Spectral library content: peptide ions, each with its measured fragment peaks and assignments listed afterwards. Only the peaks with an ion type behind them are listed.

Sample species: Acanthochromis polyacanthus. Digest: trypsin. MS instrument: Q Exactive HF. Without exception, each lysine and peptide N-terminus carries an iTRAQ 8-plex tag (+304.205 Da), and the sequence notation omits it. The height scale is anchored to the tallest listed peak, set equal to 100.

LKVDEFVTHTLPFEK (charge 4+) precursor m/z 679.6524
102.055/6 "Imm-E"
110.072/100 "Imm-H"
305.209/21 "whole tag"
390.297/2 "a1"
418.294/14 "b1"
451.316/34 "y1"
532.850/4 "b4^2+"
562.346/2 "y2-18"
580.361/10 "y2"
670.902/2 "b6^2+"
727.426/8 "y3"
761.955/3 "b8-18^2+"
824.482/26 "y4"
937.559/2 "y5"
ID confidence: almost certain, 99%

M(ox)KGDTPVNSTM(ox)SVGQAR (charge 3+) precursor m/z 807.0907
175.119/100 "y1"
311.171/22 "int. PVN"
431.235/71 "y4"
452.244/41 "b1"
528.799/99 "b4^2+"
530.304/33 "y5"
579.322/28 "b5^2+"
617.335/64 "y6"
700.372/55 "y7-64"
764.387/29 "y7"
801.418/48 "precursor-17^3+"
865.415/21 "y8"
888.451/51 "y9-64"
952.454/28 "y9"
1002.492/98 "y10-64"
1066.493/51 "y10"
1198.617/86 "y12-64"
1262.621/41 "y12"
1299.665/63 "y13-64"
1363.662/34 "y13"
ID confidence: almost certain, 99%

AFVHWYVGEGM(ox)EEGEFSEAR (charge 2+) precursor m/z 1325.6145
110.072/12 "Imm-H"
158.093/5 "y1-17"
175.119/21 "y1"
246.156/36 "y2"
296.150/4 "int. HW-28"
305.212/12 "whole tag"
324.145/5 "int. HW"
348.253/8 "a1"
375.198/4 "y3"
376.248/92 "b1"
384.202/7 "int. FVH"
462.229/6 "y4"
495.321/30 "a2"
523.317/100 "b2"
594.390/27 "a3"
609.300/15 "y5"
622.385/79 "b3"
731.449/25 "a4"
759.444/60 "b4"
795.364/22 "y7"
917.526/16 "a5"
924.408/10 "y8"
945.525/23 "b5"
1053.444/3 "y9"
1108.587/21 "b6"
1179.663/3 "a7"
1193.508/17 "y11-64"
1207.667/13 "b7"
1257.503/4 "y11"
1264.659/4 "b8"
1293.612/21 "precursor-64^2+"
1379.575/22 "y13-64"
1393.715/7 "b9"
1443.558/5 "y13"
1542.623/4 "y14"
1641.704/19 "y15-64"
1705.723/2 "y15"
ID confidence: almost certain, 99%

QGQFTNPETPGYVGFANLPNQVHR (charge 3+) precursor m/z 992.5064
136.076/26 "Imm-Y"
155.081/31 "int. PG"
175.119/34 "y1"
199.108/16 "int. TP"
212.103/6 "int. NP"
227.103/40 "int. PE"
305.210/6 "whole tag"
310.139/6 "int. PET-18"
312.177/20 "y2"
318.145/47 "int. PGY"
328.151/29 "int. PET"
340.162/5 "int. PNQ"
411.245/5 "y3"
417.213/15 "int. PGYV"
433.270/36 "b1"
446.236/11 "int. FANL"
490.289/4 "b2"
618.351/24 "b3"
653.342/4 "y5"
750.400/86 "y6"
765.412/21 "b4"
848.455/4 "b5-18"
863.482/13 "y7"
866.467/22 "b5"
952.513/5 "a6"
962.494/6 "b6-18"
963.489/12 "b6-17"
977.524/26 "y8"
980.508/100 "b6"
1048.562/31 "y9"
1195.631/13 "y10"
1206.601/16 "b8"
1252.659/56 "y11"
1279.650/5 "a9"
1289.644/9 "b9-18"
1290.632/10 "b9-17"
1307.644/16 "b9"
1308.653/17 "b9 M+1"
1351.720/21 "y12"
ID confidence: almost certain, 99%

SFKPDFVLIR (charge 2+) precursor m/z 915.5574
112.087/7 "Imm-R-17"
158.093/8 "y1-17"
175.119/100 "y1"
271.177/8 "y2-17"
288.203/12 "y2"
305.210/37 "whole tag"
392.242/25 "b1"
401.287/9 "y3"
511.315/8 "a2"
521.300/7 "b2-18"
539.312/11 "b2"
592.353/11 "b5^2+"
647.424/97 "y5"
665.881/8 "b6^2+"
715.417/11 "b7^2+"
719.946/7 "y9^2+"
771.958/11 "b8^2+"
859.503/44 "y7"
906.555/8 "precursor-18^2+"
971.608/18 "b3"
1183.687/18 "b5"
1291.801/8 "y8"
1438.875/11 "y9"
ID confidence: almost certain, 99%